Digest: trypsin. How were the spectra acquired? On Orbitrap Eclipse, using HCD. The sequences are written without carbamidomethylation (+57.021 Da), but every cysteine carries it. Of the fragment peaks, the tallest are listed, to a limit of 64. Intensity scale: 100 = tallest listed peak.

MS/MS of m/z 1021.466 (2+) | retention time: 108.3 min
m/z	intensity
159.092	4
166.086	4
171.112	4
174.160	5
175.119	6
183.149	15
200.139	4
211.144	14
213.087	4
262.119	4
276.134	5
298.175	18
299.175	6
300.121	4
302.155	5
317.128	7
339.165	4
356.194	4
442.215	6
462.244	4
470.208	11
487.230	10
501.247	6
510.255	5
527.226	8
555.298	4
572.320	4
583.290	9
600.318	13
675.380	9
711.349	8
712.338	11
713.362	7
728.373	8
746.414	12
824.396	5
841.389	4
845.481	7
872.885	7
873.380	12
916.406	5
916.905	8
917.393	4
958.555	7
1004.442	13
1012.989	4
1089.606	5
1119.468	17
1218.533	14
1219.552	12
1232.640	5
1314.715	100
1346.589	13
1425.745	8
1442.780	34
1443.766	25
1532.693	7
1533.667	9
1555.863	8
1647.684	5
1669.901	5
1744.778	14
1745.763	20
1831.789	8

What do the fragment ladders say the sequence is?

The neutral mass calculated from the precursor m/z 1021.466 and charge 2+ is 2040.917 Da.

y ladder from the C-terminus, baseline water + proton = 19.018:
y1 175.119: +156.101 = R
y3 462.244: +287.125 = tentatively M + R, or T + W, order unknown
y5 712.338: +250.094 = tentatively S + Y, order unknown
y6 841.389: +129.051 = E
y7 1004.442: +163.053 = Y
y8 1119.468: +115.026 = D
y9 1218.533: +99.065 = V
y10 1346.589: +128.056 = Q
y12 1647.684: +301.095 = tentatively D + W, order unknown
Gap from the last y ion to MH+: 394.24 = a stretch of undetermined residues

b series, reading in from the N-terminus, initial value a proton (1.007):
b2 211.144: +210.137 = tentatively L/I + P, order unknown
b3 298.175: +87.031 = S
b5 510.255: +212.080 = tentatively D + P, order unknown
b7 824.396: +314.141 = tentatively Q + W, order unknown

Between the cleavages of b 298.175 and y 1647.684, by the precursor mass: 97.07 = P
Between the cleavages of b 510.255 and y 1647.684, by the precursor mass: 115.01 = D
Between the cleavages of b 510.255 and y 1346.589, by the precursor mass: 186.09 = W

Partial sequence: [gap 210.137]SPDWQVDYE[gap 250.094][gap 287.125]R.

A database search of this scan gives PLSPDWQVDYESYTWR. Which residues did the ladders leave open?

The gap of 210.137 is PL, calculated 210.137.
The gap of 250.094 is SY, calculated 250.095.
The gap of 287.125 is TW, calculated 287.127.
The whole peptide comes to 2040.922 Da, against 2040.917 measured.

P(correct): 0.99
What each peak is: 159.092 (imm. W), 175.119 (y1), 183.149 (a2), 211.144 (b2), 298.175 (b3), 462.244 (y3), 510.255 (b5), 527.226 (internal PDWQ), 712.338 (y5), 824.396 (b7), 841.389 (y6), 872.885 (y13 2+), 873.380 (y13 2+ M+1), 916.406 (y14 2+), 916.905 (y14 2+ M+1), 1004.442 (y7), 1119.468 (y8), 1218.533 (y9), 1346.589 (y10), 1532.693 (y11), 1647.684 (y12), 1744.778 (y13), 1831.789 (y14)